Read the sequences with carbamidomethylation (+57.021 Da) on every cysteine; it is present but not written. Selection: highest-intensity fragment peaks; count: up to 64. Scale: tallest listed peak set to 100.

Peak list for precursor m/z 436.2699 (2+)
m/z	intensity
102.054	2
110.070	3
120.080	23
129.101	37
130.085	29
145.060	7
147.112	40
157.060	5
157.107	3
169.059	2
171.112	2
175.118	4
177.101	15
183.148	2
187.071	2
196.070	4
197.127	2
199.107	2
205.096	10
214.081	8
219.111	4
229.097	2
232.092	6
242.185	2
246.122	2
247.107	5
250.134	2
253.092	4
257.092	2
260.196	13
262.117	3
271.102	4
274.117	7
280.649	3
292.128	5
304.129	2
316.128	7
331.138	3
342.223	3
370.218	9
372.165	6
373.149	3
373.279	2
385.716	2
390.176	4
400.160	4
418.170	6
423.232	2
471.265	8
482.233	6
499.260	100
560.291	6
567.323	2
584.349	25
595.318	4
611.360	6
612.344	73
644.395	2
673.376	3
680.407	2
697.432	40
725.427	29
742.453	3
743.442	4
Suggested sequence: RNVEILK (95%)
Calculated mass: 870.5287 Da
Mass error: -4.0 ppm
Explained intensity: 67%
Bond coverage: 4 of 6
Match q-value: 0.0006
Source protein: ATP synthase subunit alpha (atpA, A5FL34)
Position in protein: 440-446
Neutral mass: 870.525 Da
Interpreted peaks:
102.054	2	imm. E
110.070	3	n/a
120.080	23	n/a
129.101	37	y1-H2O
130.085	29	y1-NH3
145.060	7	n/a
147.112	40	y1
157.060	5	n/a
157.107	3	n/a
169.059	2	n/a
171.112	2	n/a
175.118	4	n/a
177.101	15	n/a
183.148	2	n/a
187.071	2	n/a
196.070	4	n/a
197.127	2	n/a
199.107	2	n/a
205.096	10	n/a
214.081	8	n/a
219.111	4	n/a
229.097	2	n/a
232.092	6	n/a
242.185	2	y2-H2O
246.122	2	n/a
247.107	5	n/a
250.134	2	b4++
253.092	4	n/a
257.092	2	n/a
260.196	13	y2
262.117	3	n/a
271.102	4	n/a
274.117	7	n/a
280.649	3	n/a
292.128	5	n/a
304.129	2	n/a
316.128	7	n/a
331.138	3	n/a
342.223	3	a3
370.218	9	b3
372.165	6	n/a
373.149	3	n/a
373.279	2	y3
385.716	2	n/a
390.176	4	n/a
400.160	4	n/a
418.170	6	n/a
423.232	2	n/a
471.265	8	a4
482.233	6	b4-NH3
499.260	100	b4
560.291	6	n/a
567.323	2	n/a
584.349	25	a5
595.318	4	b5-NH3
611.360	6	n/a
612.344	73	b5
644.395	2	n/a
673.376	3	n/a
680.407	2	n/a
697.432	40	a6
725.427	29	b6
742.453	3	n/a
743.442	4	n/a

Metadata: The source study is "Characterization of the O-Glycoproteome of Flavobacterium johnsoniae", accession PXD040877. Organism: Flavobacterium johnsoniae UW101. The sample: strain: UW101; extract: SDS-PAGE gel bands, trypsin digest. The protein sample was treated with trypsin for digestion. Acquisition instrument: Orbitrap Fusion Lumos.